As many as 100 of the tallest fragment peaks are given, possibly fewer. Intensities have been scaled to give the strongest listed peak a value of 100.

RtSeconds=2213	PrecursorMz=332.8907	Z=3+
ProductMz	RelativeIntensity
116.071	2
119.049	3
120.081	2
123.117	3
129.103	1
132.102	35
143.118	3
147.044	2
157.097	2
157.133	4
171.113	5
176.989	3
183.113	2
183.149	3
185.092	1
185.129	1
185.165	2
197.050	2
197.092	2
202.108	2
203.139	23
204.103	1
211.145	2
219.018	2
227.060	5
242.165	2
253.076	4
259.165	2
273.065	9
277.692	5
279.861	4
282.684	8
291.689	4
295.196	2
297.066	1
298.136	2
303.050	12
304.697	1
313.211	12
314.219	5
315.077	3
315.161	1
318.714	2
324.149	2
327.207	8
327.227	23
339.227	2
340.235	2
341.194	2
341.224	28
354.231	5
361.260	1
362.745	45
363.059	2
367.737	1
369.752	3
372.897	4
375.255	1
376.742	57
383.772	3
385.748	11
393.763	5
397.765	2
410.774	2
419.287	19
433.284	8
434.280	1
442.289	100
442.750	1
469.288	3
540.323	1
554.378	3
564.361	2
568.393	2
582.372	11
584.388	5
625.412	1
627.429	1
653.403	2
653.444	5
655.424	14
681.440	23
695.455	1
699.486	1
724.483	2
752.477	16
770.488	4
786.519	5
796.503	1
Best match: LPSRKLVAL
Confidence in the match: 99%
Molecular formula: C46H85N13O11
Explained intensity: 39%
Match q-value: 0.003
Protein match: Proteasome assembly chaperone 2 (PSMG2, Q969U7)
Taxon: Homo sapiens
Neutral mass: 995.650 Da
Residues whose order the peaks leave open: R4-K5
Interpreted peaks: y1 (132.102); a2 (183.149); y2-H2O (185.129); y2 (203.139); b2 (211.145); b5-H2O^2 (282.684); b5^2 (291.689); y8^3 (295.196); b6-H2O^2 (339.227); internal PSR (341.194); y7^2 (393.763); b7^2 (397.765); b8^2 (433.284); y8^2 (442.289); internal PSRK (469.288); a5 (554.378); b5-H2O (564.361); b5 (582.372); internal PSRKLV (681.440); b6 (695.455); y6 (699.486); y7 (786.519)

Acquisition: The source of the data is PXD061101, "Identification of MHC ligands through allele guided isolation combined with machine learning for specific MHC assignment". Source species: Homo sapiens. Sample details: strain: LP-1; material: cell line MHC class I immunopeptides; extract: 35% acetonitrile C18 elution. A protease was not used on the sample before the peptides were measured. Instrument: Q Exactive, HCD.